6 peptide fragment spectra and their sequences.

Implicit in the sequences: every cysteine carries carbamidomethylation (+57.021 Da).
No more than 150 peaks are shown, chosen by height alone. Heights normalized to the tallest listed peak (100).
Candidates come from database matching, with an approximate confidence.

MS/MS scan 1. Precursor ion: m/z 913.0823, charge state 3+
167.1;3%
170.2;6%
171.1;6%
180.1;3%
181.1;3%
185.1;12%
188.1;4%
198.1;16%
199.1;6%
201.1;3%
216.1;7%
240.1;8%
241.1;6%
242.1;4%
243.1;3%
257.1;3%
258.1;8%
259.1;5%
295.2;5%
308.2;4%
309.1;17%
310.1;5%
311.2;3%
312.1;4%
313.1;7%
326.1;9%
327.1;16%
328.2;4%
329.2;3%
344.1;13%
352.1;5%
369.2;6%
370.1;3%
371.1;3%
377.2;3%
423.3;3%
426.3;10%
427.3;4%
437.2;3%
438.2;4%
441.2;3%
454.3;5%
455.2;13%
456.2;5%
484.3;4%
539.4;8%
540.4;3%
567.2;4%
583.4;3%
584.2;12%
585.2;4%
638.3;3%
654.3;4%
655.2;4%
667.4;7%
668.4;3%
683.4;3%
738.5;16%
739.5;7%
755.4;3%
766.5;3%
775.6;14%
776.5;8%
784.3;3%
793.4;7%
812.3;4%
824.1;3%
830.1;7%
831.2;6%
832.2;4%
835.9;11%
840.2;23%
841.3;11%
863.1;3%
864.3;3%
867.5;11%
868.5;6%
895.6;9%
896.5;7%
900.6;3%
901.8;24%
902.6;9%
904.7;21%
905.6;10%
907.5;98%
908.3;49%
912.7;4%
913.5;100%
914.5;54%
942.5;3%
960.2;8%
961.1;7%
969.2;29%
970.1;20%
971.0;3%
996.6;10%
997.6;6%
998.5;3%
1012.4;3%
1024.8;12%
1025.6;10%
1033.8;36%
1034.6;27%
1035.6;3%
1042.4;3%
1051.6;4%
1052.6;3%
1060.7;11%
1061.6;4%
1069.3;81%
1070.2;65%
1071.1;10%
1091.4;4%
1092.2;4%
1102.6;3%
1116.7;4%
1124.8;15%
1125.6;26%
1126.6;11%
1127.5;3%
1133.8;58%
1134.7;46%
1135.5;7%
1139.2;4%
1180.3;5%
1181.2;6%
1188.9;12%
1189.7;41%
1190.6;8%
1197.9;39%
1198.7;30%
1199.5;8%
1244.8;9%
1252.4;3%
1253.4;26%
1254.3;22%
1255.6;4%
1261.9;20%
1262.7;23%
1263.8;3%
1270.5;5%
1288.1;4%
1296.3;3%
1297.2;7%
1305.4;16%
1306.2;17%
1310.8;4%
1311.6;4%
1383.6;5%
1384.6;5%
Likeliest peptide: QSQQEAEEEER[+10.0083]EEEEEAQIIQR[+10.0083] (0.99)
Modifications: a heavy SILAC label on R11 and a heavy SILAC label on R22
Formula: C96[13C]12H173N25[15N]8O49
Monoisotopic mass: 2736.2225 Da
Matched intensity: 40%
Backbone bonds with an ion: 20 of 21
Protein match: Something about silencing protein 10 (UTP3, Q9NQZ2)
Protein positions: 149-170
Fragment matches: 185.1 -> y1+ | 313.1 -> y2+ | 426.3 -> y3+ | 539.4 -> y4+ | 667.4 -> y5+ | 738.5 -> y6+ | 867.5 -> y7+ | 996.6 -> y8+ | 1125.6 -> y9+ | 1383.6 -> y11+ | 775.6 -> y12++ | 840.2 -> y13++ | 904.7 -> y14++ | 969.2 -> y15++ | 1033.8 -> y16++ | 1069.3 -> y17++ | 1133.8 -> y18++ | 1197.9 -> y19++ | 1261.9 -> y20++ | 1305.4 -> y21++ | 216.1 -> b2+ | 344.1 -> b3+ | 895.6 -> y14-H2O++ | 198.1 -> b2-H2O+ | 326.1 -> b3-H2O+ | 327.1 -> b3-NH3+ | 455.2 -> b4-NH3+ | 584.2 -> b5-NH3+ | 188.1 -> a2+ | 907.5 -> prec-H2O+++ | 427.3 -> y3+ isotope | 456.2 -> b4-NH3+ isotope | 540.4 -> y4+ isotope | 585.2 -> b5-NH3+ isotope | 668.4 -> y5+ isotope | 739.5 -> y6+ isotope | 868.5 -> y7+ isotope | 997.6 -> y8+ isotope | 1126.6 -> y9+ isotope

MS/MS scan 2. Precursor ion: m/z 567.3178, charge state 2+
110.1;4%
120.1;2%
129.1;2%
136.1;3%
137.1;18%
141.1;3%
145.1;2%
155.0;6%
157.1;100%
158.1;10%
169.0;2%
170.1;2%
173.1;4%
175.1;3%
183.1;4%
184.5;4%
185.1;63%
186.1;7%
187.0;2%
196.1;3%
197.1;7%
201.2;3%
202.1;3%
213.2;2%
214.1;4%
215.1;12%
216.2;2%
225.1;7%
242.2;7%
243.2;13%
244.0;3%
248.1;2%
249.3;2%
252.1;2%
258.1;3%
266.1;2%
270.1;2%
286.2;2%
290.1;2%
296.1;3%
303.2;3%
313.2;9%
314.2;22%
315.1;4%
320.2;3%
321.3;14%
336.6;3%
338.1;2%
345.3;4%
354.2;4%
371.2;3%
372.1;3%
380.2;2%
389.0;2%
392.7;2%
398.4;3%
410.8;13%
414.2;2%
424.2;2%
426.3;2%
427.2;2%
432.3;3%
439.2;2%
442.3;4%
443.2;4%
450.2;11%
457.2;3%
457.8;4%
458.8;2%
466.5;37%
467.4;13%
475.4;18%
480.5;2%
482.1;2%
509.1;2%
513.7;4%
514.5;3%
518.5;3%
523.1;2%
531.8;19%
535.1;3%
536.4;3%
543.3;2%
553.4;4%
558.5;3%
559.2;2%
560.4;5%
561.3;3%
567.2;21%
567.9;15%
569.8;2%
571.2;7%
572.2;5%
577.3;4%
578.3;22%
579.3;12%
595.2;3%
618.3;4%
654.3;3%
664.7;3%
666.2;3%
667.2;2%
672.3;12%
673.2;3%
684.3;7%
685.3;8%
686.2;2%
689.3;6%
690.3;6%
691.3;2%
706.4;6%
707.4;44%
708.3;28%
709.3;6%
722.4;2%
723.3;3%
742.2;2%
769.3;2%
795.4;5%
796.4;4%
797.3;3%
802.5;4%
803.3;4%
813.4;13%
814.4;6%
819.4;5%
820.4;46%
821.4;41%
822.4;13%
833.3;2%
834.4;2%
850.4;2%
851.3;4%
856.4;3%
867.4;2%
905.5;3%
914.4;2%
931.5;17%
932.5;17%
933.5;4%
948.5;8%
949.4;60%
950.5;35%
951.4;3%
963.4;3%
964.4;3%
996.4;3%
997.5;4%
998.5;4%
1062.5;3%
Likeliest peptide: ALELEQER[+10.0083]K[+8.0142] (0.99)
Modifications: a heavy SILAC label on R8 and a heavy SILAC label on K9
Formula: C35[13C]12H82N8[15N]6O17
Monoisotopic mass: 1132.6207 Da
Matched intensity: 51%
Backbone bonds with an ion: 8 of 8
Protein match: Moesin (MSN, P26038)
Protein positions: 372-380
Fragment matches: 155.0 -> y1+ | 321.3 -> y2+ | 450.2 -> y3+ | 578.3 -> y4+ | 707.4 -> y5+ | 820.4 -> y6+ | 410.8 -> y6++ | 949.4 -> y7+ | 475.4 -> y7++ | 531.8 -> y8++ | 185.1 -> b2+ | 314.2 -> b3+ | 684.3 -> b6+ | 813.4 -> b7+ | 137.1 -> y1-H2O+ | 432.3 -> y3-H2O+ | 689.3 -> y5-H2O+ | 690.3 -> y5-NH3+ | 802.5 -> y6-H2O+ | 931.5 -> y7-H2O+ | 466.5 -> y7-H2O++ | 296.1 -> b3-H2O+ | 157.1 -> a2+ | 286.2 -> a3+ | 691.3 -> y5-NH3+ isotope | 814.4 -> b7+ isotope | 950.5 -> y7+ isotope

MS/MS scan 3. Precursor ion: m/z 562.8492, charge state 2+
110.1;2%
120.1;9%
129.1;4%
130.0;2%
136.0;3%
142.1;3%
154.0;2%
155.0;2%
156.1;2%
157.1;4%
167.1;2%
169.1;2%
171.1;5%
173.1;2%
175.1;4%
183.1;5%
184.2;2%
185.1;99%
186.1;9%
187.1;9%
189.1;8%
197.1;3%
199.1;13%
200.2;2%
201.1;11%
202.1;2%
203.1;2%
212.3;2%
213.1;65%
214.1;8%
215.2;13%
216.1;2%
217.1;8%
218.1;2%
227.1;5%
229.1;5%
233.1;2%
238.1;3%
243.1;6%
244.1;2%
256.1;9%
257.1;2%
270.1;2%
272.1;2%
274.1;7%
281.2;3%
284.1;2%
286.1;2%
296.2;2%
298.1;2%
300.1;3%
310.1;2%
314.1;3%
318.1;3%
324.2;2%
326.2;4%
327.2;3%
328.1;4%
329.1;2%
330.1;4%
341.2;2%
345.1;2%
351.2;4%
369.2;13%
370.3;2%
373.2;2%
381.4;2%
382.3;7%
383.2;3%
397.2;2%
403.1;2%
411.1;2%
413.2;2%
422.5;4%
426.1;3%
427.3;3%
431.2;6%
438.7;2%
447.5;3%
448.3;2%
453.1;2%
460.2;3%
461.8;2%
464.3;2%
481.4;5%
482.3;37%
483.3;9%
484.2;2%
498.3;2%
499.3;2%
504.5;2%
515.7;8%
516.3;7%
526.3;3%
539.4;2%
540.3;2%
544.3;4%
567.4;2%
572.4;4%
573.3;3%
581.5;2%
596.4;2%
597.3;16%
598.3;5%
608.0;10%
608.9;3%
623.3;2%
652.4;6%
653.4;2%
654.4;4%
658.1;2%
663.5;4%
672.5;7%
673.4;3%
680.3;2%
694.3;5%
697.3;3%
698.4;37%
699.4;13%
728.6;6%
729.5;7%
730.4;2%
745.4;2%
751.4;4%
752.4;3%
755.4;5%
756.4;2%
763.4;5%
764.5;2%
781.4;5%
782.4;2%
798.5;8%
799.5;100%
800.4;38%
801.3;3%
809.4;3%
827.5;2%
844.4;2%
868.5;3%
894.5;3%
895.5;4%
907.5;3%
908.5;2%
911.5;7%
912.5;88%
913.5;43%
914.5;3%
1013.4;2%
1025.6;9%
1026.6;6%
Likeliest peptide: VLITTDLLAR[+10.0083] (0.99)
Modifications: a heavy SILAC label on R10
Formula: C44[13C]6H91N9[15N]4O15
Monoisotopic mass: 1123.6840 Da
Matched intensity: 58%
Backbone bonds with an ion: 8 of 9
Fragment matches: 256.1 -> y2+ | 369.2 -> y3+ | 482.3 -> y4+ | 597.3 -> y5+ | 698.4 -> y6+ | 799.5 -> y7+ | 912.5 -> y8+ | 1025.6 -> y9+ | 213.1 -> b2+ | 326.2 -> b3+ | 167.1 -> y1-H2O+ | 238.1 -> y2-H2O+ | 351.2 -> y3-H2O+ | 781.4 -> y7-H2O+ | 894.5 -> y8-H2O+ | 895.5 -> y8-NH3+ | 185.1 -> y1+ or a2+ | 370.3 -> y3+ isotope | 483.3 -> y4+ isotope | 598.3 -> y5+ isotope | 699.4 -> y6+ isotope | 800.4 -> y7+ isotope | 913.5 -> y8+ isotope | 1026.6 -> y9+ isotope

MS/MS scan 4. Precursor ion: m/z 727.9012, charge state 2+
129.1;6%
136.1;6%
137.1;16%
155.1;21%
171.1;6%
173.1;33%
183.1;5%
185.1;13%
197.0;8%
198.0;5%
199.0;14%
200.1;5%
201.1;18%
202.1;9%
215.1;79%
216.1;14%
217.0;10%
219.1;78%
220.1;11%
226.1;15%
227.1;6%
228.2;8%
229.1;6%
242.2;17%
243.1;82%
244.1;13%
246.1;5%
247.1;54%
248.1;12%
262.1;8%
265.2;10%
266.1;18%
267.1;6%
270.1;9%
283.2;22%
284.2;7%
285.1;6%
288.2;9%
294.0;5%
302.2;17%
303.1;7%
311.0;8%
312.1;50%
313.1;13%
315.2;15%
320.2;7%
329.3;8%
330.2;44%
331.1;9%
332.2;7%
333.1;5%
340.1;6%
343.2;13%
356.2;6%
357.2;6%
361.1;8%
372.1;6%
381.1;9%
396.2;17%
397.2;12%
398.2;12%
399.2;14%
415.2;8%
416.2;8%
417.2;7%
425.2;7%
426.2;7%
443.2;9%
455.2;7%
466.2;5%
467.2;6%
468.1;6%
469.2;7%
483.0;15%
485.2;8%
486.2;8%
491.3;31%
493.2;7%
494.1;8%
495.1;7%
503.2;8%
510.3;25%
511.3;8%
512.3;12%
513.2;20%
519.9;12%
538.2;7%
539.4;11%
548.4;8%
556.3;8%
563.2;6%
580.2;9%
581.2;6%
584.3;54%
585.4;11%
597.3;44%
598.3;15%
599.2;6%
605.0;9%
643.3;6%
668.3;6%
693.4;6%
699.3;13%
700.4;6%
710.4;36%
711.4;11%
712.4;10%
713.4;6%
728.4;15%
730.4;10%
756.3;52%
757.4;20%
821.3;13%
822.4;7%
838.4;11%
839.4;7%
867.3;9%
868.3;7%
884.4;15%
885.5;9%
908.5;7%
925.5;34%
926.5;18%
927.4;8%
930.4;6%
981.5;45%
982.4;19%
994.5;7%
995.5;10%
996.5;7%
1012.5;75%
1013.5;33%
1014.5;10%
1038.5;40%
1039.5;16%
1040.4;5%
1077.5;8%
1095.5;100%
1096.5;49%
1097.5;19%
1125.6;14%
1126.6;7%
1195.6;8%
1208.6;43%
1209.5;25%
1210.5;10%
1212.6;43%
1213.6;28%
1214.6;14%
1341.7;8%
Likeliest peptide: IESLSSQLSNLQK[+8.0142] (0.99)
Modifications: a heavy SILAC label on K13
Formula: C55[13C]6H107N15[15N]2O23
Monoisotopic mass: 1453.7868 Da
Matched intensity: 37%
Backbone bonds with an ion: 12 of 12
Protein match: Lamin-B1 (LMNB1, P20700)
Protein positions: 300-312
Fragment matches: 155.1 -> y1+ | 283.2 -> y2+ | 396.2 -> y3+ | 510.3 -> y4+ | 597.3 -> y5+ | 710.4 -> y6+ | 838.4 -> y7+ | 925.5 -> y8+ | 1012.5 -> y9+ | 1125.6 -> y10+ | 1212.6 -> y11+ | 1341.7 -> y12+ | 243.1 -> b2+ | 330.2 -> b3+ | 443.2 -> b4+ | 137.1 -> y1-H2O+ | 265.2 -> y2-H2O+ | 266.1 -> y2-NH3+ | 493.2 -> y4-NH3+ | 693.4 -> y6-NH3+ | 908.5 -> y8-NH3+ | 994.5 -> y9-H2O+ | 995.5 -> y9-NH3+ | 1195.6 -> y11-NH3+ | 312.1 -> b3-H2O+ | 425.2 -> b4-H2O+ | 512.3 -> b5-H2O+ | 215.1 -> a2+ | 302.2 -> a3+ | 415.2 -> a4+ | 511.3 -> y4+ isotope | 598.3 -> y5+ isotope | 711.4 -> y6+ isotope | 839.4 -> y7+ isotope | 926.5 -> y8+ isotope | 996.5 -> y9-NH3+ isotope | 1013.5 -> y9+ isotope | 1126.6 -> y10+ isotope | 1213.6 -> y11+ isotope

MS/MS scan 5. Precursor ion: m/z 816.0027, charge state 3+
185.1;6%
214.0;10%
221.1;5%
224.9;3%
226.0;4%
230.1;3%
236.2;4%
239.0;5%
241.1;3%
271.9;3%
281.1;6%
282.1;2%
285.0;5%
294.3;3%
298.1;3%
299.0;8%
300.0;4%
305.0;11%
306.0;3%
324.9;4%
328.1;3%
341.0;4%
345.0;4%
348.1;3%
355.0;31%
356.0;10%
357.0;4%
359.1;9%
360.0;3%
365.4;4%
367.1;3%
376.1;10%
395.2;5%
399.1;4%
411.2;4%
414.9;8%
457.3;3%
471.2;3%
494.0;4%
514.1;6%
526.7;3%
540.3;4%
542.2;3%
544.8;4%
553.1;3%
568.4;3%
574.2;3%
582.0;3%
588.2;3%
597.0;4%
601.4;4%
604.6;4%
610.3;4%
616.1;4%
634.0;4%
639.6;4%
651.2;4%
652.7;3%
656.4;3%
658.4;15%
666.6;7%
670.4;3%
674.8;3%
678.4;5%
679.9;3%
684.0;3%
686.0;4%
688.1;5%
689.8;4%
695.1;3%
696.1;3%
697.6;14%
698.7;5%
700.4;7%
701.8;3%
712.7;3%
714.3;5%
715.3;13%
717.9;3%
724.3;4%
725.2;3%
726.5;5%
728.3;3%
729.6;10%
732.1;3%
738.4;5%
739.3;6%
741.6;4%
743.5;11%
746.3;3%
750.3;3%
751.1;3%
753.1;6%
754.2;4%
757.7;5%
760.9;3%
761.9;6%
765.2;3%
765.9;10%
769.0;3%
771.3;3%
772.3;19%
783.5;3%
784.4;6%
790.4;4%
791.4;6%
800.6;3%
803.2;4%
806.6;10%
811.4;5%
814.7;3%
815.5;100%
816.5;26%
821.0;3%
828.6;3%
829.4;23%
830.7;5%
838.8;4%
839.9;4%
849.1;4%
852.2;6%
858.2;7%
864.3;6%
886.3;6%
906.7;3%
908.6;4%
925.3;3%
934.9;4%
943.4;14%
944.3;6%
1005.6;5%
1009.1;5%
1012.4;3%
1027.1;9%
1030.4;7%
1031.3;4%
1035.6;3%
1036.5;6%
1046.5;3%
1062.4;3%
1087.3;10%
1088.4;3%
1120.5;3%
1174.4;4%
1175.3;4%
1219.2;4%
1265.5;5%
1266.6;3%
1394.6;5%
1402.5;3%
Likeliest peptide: SCGAPDGSGPGTGGGGSGSGGGGGGSGGGSAR[+10.0083] (0.99)
Modifications: a heavy SILAC label on R32
Formula: C83[13C]6H142N32[15N]4O43S
Monoisotopic mass: 2444.9835 Da
Matched intensity: 20%
Backbone bonds with an ion: 12 of 31
Protein match: Zinc finger protein 746 (ZNF746, Q6NUN9)
Protein positions: 474-505
Fragment matches: 185.1 -> y1+ | 601.4 -> y7+ | 658.4 -> y8+ | 715.3 -> y9+ | 772.3 -> y10+ | 1030.4 -> y14+ | 1087.3 -> y15+ | 1174.4 -> y16+ | 1402.5 -> y20+ | 701.8 -> y20++ | 305.0 -> b3+ | 376.1 -> b4+ | 588.2 -> b6+ | 811.4 -> y11-H2O+ | 1012.4 -> y14-H2O+ | 771.3 -> b9-H2O+ | 743.5 -> b19-H2O++ or y21-H2O++ | 829.4 -> y11+ or y23++ | 943.4 -> y13+ or b11+ | 1031.3 -> y14+ isotope | 1088.4 -> y15+ isotope

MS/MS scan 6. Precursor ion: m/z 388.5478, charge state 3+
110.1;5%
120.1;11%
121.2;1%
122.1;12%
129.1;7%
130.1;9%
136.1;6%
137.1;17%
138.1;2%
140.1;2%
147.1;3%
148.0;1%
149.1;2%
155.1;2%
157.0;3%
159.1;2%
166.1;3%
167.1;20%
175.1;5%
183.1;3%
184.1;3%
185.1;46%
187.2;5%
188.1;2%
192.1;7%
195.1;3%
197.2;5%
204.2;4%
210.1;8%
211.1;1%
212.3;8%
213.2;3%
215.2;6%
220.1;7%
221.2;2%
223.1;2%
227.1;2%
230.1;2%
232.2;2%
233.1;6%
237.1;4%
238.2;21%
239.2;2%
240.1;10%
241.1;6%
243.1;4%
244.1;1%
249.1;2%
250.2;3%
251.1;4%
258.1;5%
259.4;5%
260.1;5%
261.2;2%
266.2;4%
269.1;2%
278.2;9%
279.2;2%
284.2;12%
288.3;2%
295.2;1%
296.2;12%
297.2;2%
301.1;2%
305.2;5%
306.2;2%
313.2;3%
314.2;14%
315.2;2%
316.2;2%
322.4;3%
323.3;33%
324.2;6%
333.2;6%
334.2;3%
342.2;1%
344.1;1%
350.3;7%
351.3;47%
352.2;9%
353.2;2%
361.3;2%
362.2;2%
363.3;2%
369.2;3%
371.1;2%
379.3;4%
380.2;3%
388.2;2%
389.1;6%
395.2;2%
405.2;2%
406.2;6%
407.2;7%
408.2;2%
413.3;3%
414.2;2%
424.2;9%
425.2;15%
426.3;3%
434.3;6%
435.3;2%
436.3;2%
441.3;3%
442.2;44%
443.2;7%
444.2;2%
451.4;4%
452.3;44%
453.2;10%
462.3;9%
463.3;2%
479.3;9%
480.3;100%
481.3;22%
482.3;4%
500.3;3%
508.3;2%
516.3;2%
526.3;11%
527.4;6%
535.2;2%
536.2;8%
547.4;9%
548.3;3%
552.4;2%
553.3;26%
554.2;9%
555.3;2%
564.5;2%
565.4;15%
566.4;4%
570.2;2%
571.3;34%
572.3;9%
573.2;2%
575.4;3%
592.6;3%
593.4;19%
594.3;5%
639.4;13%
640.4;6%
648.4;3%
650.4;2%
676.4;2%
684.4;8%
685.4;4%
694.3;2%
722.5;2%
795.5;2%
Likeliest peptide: R[+10.0083]ALELEQER[+10.0083] (0.99)
Modifications: a heavy SILAC label on R1 and a heavy SILAC label on R9
Formula: C35[13C]12H82N8[15N]8O17
Monoisotopic mass: 1162.6209 Da
Matched intensity: 50%
Backbone bonds with an ion: 7 of 8
Protein match: Moesin (MSN, P26038)
Protein positions: 371-379
Fragment matches: 185.1 -> y1+ | 314.2 -> y2+ | 442.2 -> y3+ | 571.3 -> y4+ | 684.4 -> y5+ | 238.2 -> b2+ | 351.3 -> b3+ | 480.3 -> b4+ | 593.4 -> b5+ | 722.5 -> b6+ | 167.1 -> y1-H2O+ | 296.2 -> y2-H2O+ | 424.2 -> y3-H2O+ | 425.2 -> y3-NH3+ | 553.3 -> y4-H2O+ | 462.3 -> b4-H2O+ | 210.1 -> a2+ | 323.3 -> a3+ | 352.2 -> b3+ isotope | 426.3 -> y3-NH3+ isotope | 443.2 -> y3+ isotope | 481.3 -> b4+ isotope | 554.2 -> y4-H2O+ isotope | 572.3 -> y4+ isotope | 594.3 -> b5+ isotope | 685.4 -> y5+ isotope

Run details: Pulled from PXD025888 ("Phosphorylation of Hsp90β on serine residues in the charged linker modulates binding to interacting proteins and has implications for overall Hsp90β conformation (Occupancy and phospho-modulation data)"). Sample organism: Homo sapiens. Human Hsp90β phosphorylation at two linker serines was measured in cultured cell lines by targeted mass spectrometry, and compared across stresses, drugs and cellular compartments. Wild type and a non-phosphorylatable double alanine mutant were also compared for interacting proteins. Acquisition was done on Orbitrap Fusion. Fragment tolerance: 0.5 m/z.